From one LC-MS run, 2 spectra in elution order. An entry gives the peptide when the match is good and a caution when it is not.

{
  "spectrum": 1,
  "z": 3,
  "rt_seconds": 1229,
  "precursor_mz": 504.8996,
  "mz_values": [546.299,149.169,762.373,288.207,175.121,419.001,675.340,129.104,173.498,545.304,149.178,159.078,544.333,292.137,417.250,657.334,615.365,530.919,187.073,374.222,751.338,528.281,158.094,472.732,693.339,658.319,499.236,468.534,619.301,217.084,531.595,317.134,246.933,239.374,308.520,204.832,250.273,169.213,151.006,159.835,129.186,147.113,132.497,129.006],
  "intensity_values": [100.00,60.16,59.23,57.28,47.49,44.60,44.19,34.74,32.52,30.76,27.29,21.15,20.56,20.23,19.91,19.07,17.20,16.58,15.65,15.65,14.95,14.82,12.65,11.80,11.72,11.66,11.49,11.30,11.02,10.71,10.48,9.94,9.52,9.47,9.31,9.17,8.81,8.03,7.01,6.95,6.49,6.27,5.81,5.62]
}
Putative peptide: unassigned

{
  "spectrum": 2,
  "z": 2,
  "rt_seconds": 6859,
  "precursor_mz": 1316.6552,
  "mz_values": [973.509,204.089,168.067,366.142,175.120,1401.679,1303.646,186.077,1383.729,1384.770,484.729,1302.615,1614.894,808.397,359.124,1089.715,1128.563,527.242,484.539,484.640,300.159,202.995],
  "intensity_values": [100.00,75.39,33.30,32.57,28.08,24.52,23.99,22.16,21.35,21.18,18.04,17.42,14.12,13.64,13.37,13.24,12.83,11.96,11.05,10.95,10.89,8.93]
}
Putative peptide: unidentified

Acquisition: Material from Sus scrofa was analysed. Recorded for this sample: material: small intestinal submucosa; treatment: decellularized (commercial). The peptides result from digestion with trypsin. Mass spectrometer used: Orbitrap Fusion.